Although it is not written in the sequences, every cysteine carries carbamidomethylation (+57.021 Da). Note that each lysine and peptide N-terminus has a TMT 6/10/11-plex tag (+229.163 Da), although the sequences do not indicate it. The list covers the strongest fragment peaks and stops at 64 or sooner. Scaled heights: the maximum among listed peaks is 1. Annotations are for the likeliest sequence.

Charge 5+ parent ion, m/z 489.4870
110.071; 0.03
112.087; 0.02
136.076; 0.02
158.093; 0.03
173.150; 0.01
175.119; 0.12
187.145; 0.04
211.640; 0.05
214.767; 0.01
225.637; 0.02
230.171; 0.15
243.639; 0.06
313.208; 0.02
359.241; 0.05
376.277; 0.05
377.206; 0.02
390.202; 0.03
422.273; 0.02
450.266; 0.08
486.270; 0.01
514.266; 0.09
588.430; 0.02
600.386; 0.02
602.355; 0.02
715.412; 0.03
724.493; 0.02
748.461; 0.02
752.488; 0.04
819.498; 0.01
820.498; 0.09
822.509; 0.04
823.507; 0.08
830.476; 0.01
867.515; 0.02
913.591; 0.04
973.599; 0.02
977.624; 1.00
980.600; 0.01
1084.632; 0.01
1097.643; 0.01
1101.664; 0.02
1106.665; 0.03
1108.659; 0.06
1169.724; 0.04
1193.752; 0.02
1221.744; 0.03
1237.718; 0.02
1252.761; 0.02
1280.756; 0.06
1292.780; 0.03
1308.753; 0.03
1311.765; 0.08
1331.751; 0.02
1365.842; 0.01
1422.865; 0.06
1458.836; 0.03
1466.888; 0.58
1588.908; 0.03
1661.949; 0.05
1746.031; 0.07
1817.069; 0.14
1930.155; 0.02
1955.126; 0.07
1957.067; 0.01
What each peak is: cleaved tag (230.17), y13 (1817.07), y1 (175.12), b2 (514.27), b2-CH4SO (450.27), y12 (1746.03), y3 (359.24), immonium H (110.07), y1-NH3 (158.09), b1 (377.21), y7 (973.60), y14 (1930.16), y8 (1101.66), immonium R-NH3 (112.09), y10 (1331.75), a2 (486.27), y8-NH3 (1084.63)
Peptide call: M[Oxidation]HLAGKTEQAKADLAR
Conf.: 99%
Chemical formula: C97[13C]12H186N27[15N]3O30S
Theoretical neutral mass: 2442.3985 Da
Matched intensity: 22%
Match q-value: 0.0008
Organism: Homo sapiens
Measured neutral mass: 2442.399 Da

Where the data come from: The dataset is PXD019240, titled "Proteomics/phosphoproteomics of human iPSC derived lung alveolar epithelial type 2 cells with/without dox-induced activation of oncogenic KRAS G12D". Sample species: Homo sapiens. Conditions of this sample: strain: iPSC line with NKX2-1 GFP and SFTPC tdTomato reporters; material: iPSC-derived alveolar epithelial type 2 cells; genotype: doxycycline-inducible KRAS G12D in AAVS1; extract: whole proteome; tmt mix: doxycycline vs vehicle. Enzyme: trypsin. Data acquired on Q Exactive HF-X. Note that fragments of known charge are reported as if singly charged.